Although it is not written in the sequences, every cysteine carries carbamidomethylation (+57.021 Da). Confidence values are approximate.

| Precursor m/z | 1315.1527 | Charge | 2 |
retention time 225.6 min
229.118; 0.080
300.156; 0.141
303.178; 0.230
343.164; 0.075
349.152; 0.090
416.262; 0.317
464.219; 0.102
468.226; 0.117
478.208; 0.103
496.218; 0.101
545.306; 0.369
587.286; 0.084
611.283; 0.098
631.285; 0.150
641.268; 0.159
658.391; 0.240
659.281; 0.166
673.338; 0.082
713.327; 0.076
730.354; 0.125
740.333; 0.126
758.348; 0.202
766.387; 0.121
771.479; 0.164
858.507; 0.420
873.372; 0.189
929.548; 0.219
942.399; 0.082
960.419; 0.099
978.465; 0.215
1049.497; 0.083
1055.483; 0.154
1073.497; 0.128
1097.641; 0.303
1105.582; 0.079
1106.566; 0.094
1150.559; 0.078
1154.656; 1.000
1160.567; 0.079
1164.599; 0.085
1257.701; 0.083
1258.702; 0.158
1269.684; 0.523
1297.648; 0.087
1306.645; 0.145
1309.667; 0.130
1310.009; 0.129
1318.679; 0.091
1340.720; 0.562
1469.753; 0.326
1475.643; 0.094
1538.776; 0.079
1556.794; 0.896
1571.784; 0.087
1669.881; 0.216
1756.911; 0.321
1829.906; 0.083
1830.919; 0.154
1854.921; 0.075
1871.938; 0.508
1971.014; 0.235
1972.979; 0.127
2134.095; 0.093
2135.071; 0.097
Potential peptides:
1) FGGSFYVDSLSEADGPAASLLELQR - 90%
Modifications: none
Theoretical neutral mass: 2628.2708 Da
Error: +7.6 ppm
Bond coverage: 19 of 24
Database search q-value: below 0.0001
Precursor neutral mass: 2628.291 Da
Labelled peaks: 303.178 [y2]; 349.152 [b4]; 416.262 [y3]; 468.226 [a5]; 478.208 [b5-H2O]; 496.218 [b5]; 545.306 [y4]; 631.285 [a6]; 641.268 [b6-H2O]; 658.391 [y5]; 659.281 [b6]; 730.354 [a7]; 740.333 [b7-H2O]; 758.348 [b7]; 771.479 [y6]; 858.507 [y7]; 873.372 [b8]; 929.548 [y8]; 942.399 [b9-H2O]; 960.419 [b9]; 1055.483 [b10-H2O]; 1073.497 [b10]; 1097.641 [y10]; 1154.656 [y11]; 1269.684 [y12]; 1306.645 [parent-NH3++]; 1340.720 [y13]; 1469.753 [y14]; 1475.643 [b14]; 1538.776 [y15-H2O]; 1556.794 [y15]; 1669.881 [y16]; 1756.911 [y17]; 1854.921 [y18-NH3]; 1871.938 [y18]; 1971.014 [y19]; 2134.095 [y20]

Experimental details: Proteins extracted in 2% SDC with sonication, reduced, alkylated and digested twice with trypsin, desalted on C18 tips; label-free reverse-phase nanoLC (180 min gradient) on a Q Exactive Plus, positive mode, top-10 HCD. Protein cleavage by trypsin. Which fragmentation method? HCD.